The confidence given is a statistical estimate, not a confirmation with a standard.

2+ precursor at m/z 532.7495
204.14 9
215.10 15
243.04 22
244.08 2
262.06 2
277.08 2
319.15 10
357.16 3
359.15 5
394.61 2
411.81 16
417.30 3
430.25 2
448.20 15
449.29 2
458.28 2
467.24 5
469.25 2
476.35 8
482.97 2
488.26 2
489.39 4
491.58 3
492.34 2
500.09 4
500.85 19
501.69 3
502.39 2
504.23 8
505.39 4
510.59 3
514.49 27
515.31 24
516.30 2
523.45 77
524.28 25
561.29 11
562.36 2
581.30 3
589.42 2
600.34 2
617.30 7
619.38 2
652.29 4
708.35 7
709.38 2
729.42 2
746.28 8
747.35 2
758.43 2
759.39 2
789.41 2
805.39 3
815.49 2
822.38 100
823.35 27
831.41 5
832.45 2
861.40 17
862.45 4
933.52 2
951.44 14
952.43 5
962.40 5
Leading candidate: IENM(+15.99)IEN(+0.98)GK
Estimated confidence: very high
Monoisotopic mass: 1063.4856 Da | Share of listed intensity explained: 67% | Bonds covered: 7 of 8 | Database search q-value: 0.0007 | Taxon: Clostridioides difficile | Measured neutral mass: 1063.484 Da | Residues whose order the peaks leave open: G8-K9
Fragment ions:
204.14	y2
215.10	a2
243.04	b2
319.15	y3
357.16	b3
411.81	y7 2+
430.25	y4-H2O
448.20	y4
449.29	y4 isotope
504.23	b4
523.45	precursor-H2O 2+
561.29	y5
562.36	y5 isotope
600.34	b5-NH3
617.30	b5
708.35	y6
709.38	y6 isotope
746.28	b6
747.35	b6 isotope
805.39	y7-NH3
822.38	y7
823.35	y7 isotope
861.40	b7
862.45	b7 isotope
951.44	y8
952.43	y8 isotope

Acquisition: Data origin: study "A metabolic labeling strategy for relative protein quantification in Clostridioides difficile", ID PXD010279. The analysed material came from Clostridioides difficile 630. The sample: strain: 630Δerm; material: cells; extract: cytosolic protein fraction; medium: brain heart infusion (BHI) complex medium; time: late exponential phase; internal standard: 15N-labelled cells grown on 15N-CDCM. Digestion enzyme: trypsin. Acquisition: CID on LTQ Orbitrap Velos. MS2 resolution: low (0.5 m/z tolerance).